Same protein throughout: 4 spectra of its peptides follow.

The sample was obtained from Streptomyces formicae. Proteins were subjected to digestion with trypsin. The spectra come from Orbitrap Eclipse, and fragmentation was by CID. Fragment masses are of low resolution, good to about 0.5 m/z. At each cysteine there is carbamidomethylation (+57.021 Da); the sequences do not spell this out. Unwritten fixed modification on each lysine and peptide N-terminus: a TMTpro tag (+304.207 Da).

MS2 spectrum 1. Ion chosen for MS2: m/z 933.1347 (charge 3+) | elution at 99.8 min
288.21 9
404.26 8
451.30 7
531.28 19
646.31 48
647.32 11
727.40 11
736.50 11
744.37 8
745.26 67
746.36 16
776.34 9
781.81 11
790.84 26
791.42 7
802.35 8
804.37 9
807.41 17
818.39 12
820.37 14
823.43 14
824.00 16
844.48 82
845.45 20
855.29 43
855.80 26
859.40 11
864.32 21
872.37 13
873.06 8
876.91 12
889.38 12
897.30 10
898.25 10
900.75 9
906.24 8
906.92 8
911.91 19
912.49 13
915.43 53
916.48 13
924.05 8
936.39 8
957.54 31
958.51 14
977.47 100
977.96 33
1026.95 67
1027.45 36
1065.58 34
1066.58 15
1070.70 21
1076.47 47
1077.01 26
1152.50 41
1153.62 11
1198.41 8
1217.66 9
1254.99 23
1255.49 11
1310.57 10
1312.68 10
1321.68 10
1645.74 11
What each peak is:
531.28 → y4
646.31 → y5 +D
745.26 → y6 +V
844.48 → y7 +V
957.54 → y8 +I
1070.70 → y9 +L
1217.66 → y10 +F
1645.74 → y14
823.43 → y14(2+)
404.26 → b1 +V
736.50 → b4 +CTA
807.41 → b5 +A
936.39 → b6 +E
1065.58 → b7 +E
1152.50 → b8 +S
790.84 → b12(2+)
864.32 → b13(2+) +F
977.47 → b15(2+) +LI
1026.95 → b16(2+) +V
1076.47 → b17(2+) +V
1198.41 → b19(2+) +DE
1254.99 → b20(2+) +I
727.40 → y6-H2O
781.81 → b12-H2O(2+)
855.29 → b13-H2O(2+)
911.91 → b14-H2O(2+)
746.36 → y6 isotope
845.45 → y7 isotope
958.51 → y8 isotope
1066.58 → b7 isotope
1153.62 → b8 isotope
Proposed peptide: VCTAAEESPDDTFLIVVDEINR
Match confidence: 99%
Lower-ranked matches: nothing close

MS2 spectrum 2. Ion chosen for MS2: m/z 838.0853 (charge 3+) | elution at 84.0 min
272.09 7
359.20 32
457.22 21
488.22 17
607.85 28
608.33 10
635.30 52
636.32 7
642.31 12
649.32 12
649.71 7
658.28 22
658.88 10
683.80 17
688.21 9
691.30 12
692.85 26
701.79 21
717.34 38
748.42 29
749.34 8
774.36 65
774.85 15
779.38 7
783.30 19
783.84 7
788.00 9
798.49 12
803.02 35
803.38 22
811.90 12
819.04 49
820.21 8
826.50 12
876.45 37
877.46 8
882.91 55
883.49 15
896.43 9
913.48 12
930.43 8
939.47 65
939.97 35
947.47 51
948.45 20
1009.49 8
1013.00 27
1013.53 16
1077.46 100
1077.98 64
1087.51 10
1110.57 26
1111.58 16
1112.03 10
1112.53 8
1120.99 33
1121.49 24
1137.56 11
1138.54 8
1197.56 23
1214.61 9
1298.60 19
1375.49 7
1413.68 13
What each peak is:
359.20 → y3 +SPR
488.22 → y4 +E
635.30 → y5 +F
748.42 → y6 +L
876.45 → y7 +Q
947.47 → y8 +A
1110.57 → y9 +Y
1197.56 → y10 +S
1298.60 → y11 +T
1413.68 → y12 +D
642.31 → b3 +HTV
798.49 → b5 +GV
913.48 → b6 +D
457.22 → b6(2+)
1214.61 → b8 +WD
607.85 → b8(2+)
658.28 → b9(2+) +T
701.79 → b10(2+) +S
783.30 → b11(2+) +Y
819.04 → b12(2+) +A
882.91 → b13(2+) +Q
939.47 → b14(2+) +L
1013.00 → b15(2+) +F
1077.46 → b16(2+) +E
1120.99 → b17(2+) +S
649.32 → b9-H2O(2+)
692.85 → b10-H2O(2+)
774.36 → b11-H2O(2+)
1112.03 → b17-H2O(2+)
930.43 → y8-NH3 or b14-H2O(2+)
636.32 → y5 isotope
749.34 → y6 isotope
877.46 → y7 isotope
948.45 → y8 isotope
1111.58 → y9 isotope
Proposed peptide: HTVGVDWDTSYAQLFESPR
Match confidence: 99%
Lower-ranked matches: nothing close

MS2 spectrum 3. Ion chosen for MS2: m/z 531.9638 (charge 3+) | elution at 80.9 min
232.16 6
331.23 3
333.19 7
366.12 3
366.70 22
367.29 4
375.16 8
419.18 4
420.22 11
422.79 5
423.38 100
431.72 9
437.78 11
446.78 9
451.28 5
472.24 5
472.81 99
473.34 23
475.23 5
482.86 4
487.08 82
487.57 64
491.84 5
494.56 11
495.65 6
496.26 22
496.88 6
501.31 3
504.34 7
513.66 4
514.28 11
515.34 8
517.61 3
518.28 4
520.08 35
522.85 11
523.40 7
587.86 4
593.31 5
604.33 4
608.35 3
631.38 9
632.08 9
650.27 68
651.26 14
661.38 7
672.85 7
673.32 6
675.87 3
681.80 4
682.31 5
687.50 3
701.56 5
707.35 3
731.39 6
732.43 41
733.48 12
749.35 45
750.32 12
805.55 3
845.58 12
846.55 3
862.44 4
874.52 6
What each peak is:
232.16 → y2 +GR
333.19 → y3 +T
420.22 → y4 +S
650.27 → y6 +DD
749.35 → y7 +V
375.16 → y7(2+)
862.44 → y8 +L
431.72 → y8(2+)
604.33 → b3 +SVL
661.38 → b4 +G
732.43 → b5 +A
845.58 → b6 +L
423.38 → b6(2+)
472.81 → b7(2+) +V
587.86 → b9(2+) +DD
631.38 → b10(2+) +S
651.26 → y6 isotope
733.48 → b5 isotope
750.32 → y7 isotope
846.55 → b6 isotope
Proposed peptide: SVLGALVDDSTGR
Match confidence: 99%
Lower-ranked matches: nothing close

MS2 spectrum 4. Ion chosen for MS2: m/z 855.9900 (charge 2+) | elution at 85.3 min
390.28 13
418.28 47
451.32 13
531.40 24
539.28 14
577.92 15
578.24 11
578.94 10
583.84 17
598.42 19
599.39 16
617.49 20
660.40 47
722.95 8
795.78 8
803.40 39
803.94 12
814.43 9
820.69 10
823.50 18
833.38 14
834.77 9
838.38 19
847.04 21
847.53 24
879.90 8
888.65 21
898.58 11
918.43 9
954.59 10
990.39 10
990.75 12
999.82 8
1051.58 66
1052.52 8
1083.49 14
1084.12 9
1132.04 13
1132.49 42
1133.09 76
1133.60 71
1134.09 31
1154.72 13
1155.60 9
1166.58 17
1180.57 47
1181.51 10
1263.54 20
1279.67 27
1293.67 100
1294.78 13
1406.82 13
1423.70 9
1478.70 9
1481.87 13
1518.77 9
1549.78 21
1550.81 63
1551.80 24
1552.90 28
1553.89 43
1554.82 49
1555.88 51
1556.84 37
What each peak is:
1051.58 → y10
1180.57 → y11 +E
1293.67 → y12 +L
418.28 → b1 +L
531.40 → b2 +L
660.40 → b3 +E
823.50 → b4 +Y
1166.58 → b8
1279.67 → b9 +I
1423.70 → b11 +GS
814.43 → y8-NH3
1406.82 → b11-NH3
1518.77 → b12-H2O
390.28 → a1
847.04 → parent-H2O(2+)
1052.52 → y10 isotope
1181.51 → y11 isotope
1294.78 → y12 isotope
Proposed peptide: LLEYGTNAIGSIR
Match confidence: 99%
Lower-ranked matches: nothing close

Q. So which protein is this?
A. Putative endonuclease (KY5_4203c, A0A291QBY8).

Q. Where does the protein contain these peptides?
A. LLEYGTNAIGSIR (71-83), HTVGVDWDTSYAQLFESPR (338-356), VCTAAEESPDDTFLIVVDEINR (512-533), SVLGALVDDSTGR (681-693).

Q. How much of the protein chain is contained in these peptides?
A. The sequence coverage is 67 of 731 residues, equal to 9%.